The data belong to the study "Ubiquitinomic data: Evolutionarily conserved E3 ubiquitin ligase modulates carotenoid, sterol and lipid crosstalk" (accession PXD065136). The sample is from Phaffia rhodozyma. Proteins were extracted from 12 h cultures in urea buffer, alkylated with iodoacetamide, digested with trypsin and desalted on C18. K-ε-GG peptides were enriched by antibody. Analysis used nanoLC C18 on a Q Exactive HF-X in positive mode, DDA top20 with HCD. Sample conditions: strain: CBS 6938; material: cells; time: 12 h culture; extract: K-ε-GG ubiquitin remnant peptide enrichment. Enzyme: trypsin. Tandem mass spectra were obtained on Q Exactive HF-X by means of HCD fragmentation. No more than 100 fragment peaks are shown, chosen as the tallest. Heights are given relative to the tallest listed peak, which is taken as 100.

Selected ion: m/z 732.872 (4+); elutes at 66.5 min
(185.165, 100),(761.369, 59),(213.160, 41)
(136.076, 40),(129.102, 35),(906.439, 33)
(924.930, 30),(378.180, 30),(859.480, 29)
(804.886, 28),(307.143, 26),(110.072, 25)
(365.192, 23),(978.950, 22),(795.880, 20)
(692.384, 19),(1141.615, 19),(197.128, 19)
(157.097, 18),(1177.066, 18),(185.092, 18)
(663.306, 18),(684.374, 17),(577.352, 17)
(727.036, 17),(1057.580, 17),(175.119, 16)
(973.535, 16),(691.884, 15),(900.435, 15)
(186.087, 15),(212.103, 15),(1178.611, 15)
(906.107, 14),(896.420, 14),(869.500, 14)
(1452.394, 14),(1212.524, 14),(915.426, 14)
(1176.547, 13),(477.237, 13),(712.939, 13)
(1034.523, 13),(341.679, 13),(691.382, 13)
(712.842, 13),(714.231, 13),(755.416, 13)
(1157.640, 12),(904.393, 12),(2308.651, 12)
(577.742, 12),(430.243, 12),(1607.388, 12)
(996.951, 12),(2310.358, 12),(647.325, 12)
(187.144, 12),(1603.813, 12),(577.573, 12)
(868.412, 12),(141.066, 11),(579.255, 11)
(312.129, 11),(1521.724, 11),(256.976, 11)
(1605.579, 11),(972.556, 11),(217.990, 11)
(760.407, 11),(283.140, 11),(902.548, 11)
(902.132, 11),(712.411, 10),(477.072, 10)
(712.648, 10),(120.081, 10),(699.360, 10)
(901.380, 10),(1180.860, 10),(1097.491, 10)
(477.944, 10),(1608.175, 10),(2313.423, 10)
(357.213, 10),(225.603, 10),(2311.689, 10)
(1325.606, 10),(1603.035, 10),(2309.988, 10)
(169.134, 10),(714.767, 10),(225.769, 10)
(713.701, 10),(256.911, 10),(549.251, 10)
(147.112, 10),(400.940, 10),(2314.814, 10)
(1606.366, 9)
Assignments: y1 +K (147.11); y2 +C(cam) (307.14); y3 +A (378.18); y6 +AHI (699.36); y9 +C(cam)HT (1097.49); y9++ (549.25); y10 +D (1212.52); y11 +L (1325.61); y11++ (663.31); y12++ +V (712.84); y13 +P (1521.72); y13++ (761.37); y14++ +S (804.89); y18++ (978.95); y24+++ (868.41); y25+++ +L (906.11); b2 +IV (213.16); b8 (859.48); b8++ (430.24); b9 +I (972.56); b12 +GAG (1157.64); y1-H2O (129.10); y14-H2O++ (795.88); a2 (185.17); internal GAG (186.09); internal PGQ (283.14); internal LNH (365.19); imm. H (110.07); imm. Y (136.08); y25+++ iso1 (906.44)
Interpretation: IVLNHPGQIGAGYSPVLDC(cam)HTAHIAC(cam)K
Confidence: confident, 99%
Mods: carbamidomethylation on C19 and carbamidomethylation on C26; Explained intensity: 44%; Observed mass: 2927.459 Da; Termini: one end was not made by the enzyme